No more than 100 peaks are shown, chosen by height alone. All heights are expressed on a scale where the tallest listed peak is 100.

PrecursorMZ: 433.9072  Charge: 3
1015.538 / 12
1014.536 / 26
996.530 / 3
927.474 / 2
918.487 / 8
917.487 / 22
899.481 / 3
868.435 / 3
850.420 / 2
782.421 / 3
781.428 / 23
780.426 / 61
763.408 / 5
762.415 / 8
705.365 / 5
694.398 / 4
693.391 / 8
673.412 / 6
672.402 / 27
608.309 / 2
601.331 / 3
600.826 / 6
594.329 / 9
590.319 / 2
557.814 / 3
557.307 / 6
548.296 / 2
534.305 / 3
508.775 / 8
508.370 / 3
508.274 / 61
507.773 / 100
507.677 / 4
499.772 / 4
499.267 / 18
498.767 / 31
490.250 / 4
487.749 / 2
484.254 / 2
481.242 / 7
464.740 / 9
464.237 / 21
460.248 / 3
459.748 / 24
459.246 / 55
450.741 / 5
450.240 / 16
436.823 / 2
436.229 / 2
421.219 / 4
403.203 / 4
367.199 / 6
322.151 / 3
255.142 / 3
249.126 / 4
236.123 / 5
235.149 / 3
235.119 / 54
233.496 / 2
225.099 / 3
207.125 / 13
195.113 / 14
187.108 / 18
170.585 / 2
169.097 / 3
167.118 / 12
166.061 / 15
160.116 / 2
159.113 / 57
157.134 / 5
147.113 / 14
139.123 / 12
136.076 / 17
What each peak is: y9 2+ 507.773 | y9 2+ isotope 508.274 | y7 780.426 | a2 159.113 | y8 2+ 459.246 | internal PH 235.119 | y9-H2O 2+ 498.767 | y9 1014.536 | y8 2+ isotope 459.748 | y7 isotope 781.428 | y8 917.487 | b2 187.108 | y9-H2O 2+ isotope 499.267 | Y immonium 136.076 | y8-H2O 2+ 450.240 | y1 147.113 | internal PH-CO 207.125 | y9 isotope 1015.538 | y5 594.329 | y9 2+ 2nd isotope 508.775 | y8 isotope 918.487 | y6 693.391 | y7-H2O 762.415 | y4 481.242 | y11 2+ 600.826 | y3 367.199 | y10 2+ 557.307 | y7-NH3 763.408 | internal PH isotope 236.123 | y8-H2O 2+ isotope 450.741 | internal SVPH 421.219 | y6 isotope 694.398 | y9-H2O 2+ 2nd isotope 499.772 | internal PHSVL 534.305 | y11 2+ isotope 601.331 | y8-H2O 899.481 | internal PHS 322.151 | b2-H2O 169.097 | y8 2+ 2nd isotope 460.248 | y9-H2O 996.530 | internal HS 225.099 | a2 isotope 160.116 | y10-H2O 2+ 548.296
Sequence: VSVPHSVLNGYK
Assignment confidence: 0.99
Bonds covered: 10 of 11
Protein match: Large ribosomal subunit protein uL10 (BV898_00830, A0A1W0XCG1)
Protein positions: 265-276

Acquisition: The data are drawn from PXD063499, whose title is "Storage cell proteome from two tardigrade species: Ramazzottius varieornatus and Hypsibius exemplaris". The study's record names Ramazzottius varieornatus and Hypsibius exemplaris. Experimental condition: material: storage cells; treatment: starved 48 h. Enzyme used for proteolysis: trypsin. The instrument in this experiment was Orbitrap Exploris 480; ions were fragmented by HCD.